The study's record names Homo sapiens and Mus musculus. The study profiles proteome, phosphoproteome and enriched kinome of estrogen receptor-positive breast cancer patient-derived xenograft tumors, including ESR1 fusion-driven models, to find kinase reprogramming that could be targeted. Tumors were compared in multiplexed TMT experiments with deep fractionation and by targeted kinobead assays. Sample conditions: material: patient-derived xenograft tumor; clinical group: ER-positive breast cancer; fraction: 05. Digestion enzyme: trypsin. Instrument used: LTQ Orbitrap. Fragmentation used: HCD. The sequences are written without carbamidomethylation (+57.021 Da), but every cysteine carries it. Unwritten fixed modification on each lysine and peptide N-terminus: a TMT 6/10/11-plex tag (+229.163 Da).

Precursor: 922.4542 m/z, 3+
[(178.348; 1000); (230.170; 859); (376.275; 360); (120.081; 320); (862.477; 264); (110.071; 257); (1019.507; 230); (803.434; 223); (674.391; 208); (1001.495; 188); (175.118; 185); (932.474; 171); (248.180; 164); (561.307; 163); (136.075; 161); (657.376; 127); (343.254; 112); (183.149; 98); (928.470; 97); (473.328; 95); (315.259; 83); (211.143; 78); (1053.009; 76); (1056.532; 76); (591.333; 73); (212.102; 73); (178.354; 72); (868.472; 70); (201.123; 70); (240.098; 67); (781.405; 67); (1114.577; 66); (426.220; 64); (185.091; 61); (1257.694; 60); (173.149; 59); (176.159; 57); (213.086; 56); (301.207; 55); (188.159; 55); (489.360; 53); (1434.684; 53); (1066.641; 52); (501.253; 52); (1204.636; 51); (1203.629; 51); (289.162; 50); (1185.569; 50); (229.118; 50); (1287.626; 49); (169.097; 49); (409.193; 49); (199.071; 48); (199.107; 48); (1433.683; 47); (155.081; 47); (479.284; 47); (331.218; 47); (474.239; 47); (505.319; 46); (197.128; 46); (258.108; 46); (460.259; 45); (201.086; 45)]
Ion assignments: 175.118 [y1 +R], 289.162 [y2 +N], 426.220 [y3 +H], 781.405 [y6 +NQL], 928.470 [y7 +F], 1056.532 [y8 +Q], 1185.569 [y9 +E], 1433.683 [y11 +FT], 331.218 [b1 +T], 460.259 [b2 +E], 561.307 [b3 +T], 674.391 [b4 +I], 803.434 [b5 +E], 932.474 [b6 +E], 1019.507 [b7 +S], 1203.629 [b9 +LA], 409.193 [y3-NH3], 1001.495 [b7-H2O], 1114.577 [b8-H2O], 110.071 [imm. H], 120.081 [imm. F], 230.170 [whole tag], 1204.636 [b9 isotope], 1434.684 [y11 isotope]
Peptide: TETIEESLAEFTEQFNQLHNR
Chance of being right: 0.99
Competing matches: none
Formula: C117[13C]4H186N31[15N]O42
Precursor mass error: -3.6 ppm
Backbone bonds with an ion: 16 of 20
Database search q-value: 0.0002
Neutral mass: 2764.341 Da
Order taken from the database: L8-A9, F11-T12, N16-L18